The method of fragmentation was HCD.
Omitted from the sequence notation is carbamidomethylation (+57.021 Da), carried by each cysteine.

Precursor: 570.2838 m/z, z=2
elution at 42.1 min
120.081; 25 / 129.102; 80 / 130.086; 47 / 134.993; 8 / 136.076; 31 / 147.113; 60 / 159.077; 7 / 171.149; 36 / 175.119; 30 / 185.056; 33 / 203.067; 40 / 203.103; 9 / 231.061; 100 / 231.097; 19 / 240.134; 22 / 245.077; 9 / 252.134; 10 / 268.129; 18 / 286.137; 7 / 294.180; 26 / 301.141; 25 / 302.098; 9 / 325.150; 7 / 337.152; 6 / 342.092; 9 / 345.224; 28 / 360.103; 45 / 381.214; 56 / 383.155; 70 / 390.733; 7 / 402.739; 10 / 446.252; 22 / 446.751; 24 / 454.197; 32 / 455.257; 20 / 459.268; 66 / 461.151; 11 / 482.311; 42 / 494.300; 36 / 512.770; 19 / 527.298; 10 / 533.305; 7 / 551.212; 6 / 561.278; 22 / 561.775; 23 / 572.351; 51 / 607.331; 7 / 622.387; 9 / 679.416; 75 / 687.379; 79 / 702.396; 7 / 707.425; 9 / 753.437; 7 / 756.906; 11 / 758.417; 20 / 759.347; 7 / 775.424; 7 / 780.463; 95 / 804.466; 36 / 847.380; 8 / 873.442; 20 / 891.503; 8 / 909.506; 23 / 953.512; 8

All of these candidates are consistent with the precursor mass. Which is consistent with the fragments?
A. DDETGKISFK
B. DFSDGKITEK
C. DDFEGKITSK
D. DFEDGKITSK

It is A, DDETGKISFK. Match counts for b and y ions: 15 for A, 2 for B, 5 for C and 2 for D.

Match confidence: 99%
Peak annotations: 231.061 is b2, 780.463 is y7, 129.102 is y1-H2O, 679.416 is y6, 147.113 is y1, 381.214 is y3, 130.086 is y1-NH3, 360.103 is b3, 203.067 is a2, 494.300 is y4, 294.180 is y2, 120.081 is imm F, 446.751 is y8-H2O(2+) 13C, 561.775 is precursor-NH3(2+), 909.506 is y8, 561.278 is precursor-H2O(2+), 446.252 is y8-H2O(2+), 455.257 is y8(2+), 231.097 is int. ET, 512.770 is y9(2+), 461.151 is b4, 245.077 is int. DE, 342.092 is b3-H2O, 622.387 is y5, 203.103 is int. ET-CO, 891.503 is y8-H2O, 759.347 is b7, 159.077 is int. TG, 390.733 is y7(2+)